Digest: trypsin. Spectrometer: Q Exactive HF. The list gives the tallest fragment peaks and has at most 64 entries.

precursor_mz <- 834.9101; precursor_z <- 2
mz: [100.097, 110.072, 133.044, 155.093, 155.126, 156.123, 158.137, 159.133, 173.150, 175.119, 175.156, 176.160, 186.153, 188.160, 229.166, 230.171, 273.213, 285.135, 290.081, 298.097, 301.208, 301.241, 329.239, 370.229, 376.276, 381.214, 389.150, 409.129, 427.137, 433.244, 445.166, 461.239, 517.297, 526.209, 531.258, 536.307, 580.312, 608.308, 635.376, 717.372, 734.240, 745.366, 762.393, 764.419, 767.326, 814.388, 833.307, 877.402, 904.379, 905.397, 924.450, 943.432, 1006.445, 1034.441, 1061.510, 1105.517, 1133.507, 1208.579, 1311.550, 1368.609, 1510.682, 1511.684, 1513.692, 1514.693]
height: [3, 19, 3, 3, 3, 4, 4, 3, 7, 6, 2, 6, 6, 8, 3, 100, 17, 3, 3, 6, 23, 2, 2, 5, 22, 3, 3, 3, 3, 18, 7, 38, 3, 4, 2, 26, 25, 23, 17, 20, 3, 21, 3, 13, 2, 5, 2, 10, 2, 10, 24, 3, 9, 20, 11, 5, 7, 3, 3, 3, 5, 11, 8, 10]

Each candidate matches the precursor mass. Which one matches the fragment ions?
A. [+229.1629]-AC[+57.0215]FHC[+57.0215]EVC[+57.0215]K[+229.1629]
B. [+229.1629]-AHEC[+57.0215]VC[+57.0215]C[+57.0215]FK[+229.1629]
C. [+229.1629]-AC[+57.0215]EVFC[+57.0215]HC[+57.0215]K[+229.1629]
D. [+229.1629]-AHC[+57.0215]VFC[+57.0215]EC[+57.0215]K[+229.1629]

Answer A: [+229.1629]-AC[+57.0215]FHC[+57.0215]EVC[+57.0215]K[+229.1629]. Count of matched b and y ions: 16 for A, 3 for B, 7 for C and 5 for D.

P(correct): 99%
Fragment annotation: 110.072 (H immonium); 133.044 (C(cam) immonium); 230.171 (tag ion); 273.213 (a1); 285.135 (FH internal); 290.081 (C[+57.0215]E internal); 298.097 (HC[+57.0215] internal); 301.208 (b1); 376.276 (y1); 389.150 (C[+57.0215]EV internal); 409.129 (HC[+57.0215]E-18 internal); 427.137 (HC[+57.0215]E internal); 433.244 (a2); 445.166 (C[+57.0215]FH internal); 461.239 (b2); 526.209 (HC[+57.0215]EV internal); 531.258 (y6^2); 536.307 (y2); 580.312 (a3); 608.308 (b3); 635.376 (y3); 717.372 (a4); 745.366 (b4); 764.419 (y4); 877.402 (a5); 905.397 (b5); 924.450 (y5); 1006.445 (a6); 1034.441 (b6); 1061.510 (y6); 1105.517 (a7); 1133.507 (b7); 1208.579 (y7); 1368.609 (y8)